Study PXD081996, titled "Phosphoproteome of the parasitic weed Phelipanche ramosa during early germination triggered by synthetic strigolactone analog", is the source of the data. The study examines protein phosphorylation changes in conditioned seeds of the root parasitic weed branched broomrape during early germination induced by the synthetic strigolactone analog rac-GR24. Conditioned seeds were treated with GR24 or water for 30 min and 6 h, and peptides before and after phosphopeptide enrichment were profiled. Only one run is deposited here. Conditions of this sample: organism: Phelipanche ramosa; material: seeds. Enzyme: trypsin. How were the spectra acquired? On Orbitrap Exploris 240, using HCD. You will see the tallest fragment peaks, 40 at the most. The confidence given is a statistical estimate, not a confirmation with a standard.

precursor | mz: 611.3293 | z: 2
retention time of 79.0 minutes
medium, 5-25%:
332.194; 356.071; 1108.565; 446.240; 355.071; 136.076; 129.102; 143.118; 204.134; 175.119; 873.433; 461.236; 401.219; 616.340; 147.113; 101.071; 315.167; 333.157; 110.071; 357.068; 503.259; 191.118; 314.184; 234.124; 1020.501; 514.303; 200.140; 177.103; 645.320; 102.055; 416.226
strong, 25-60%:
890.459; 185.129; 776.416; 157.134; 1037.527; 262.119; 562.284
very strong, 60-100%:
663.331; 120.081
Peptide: unidentified
Observed mass: 1220.644 Da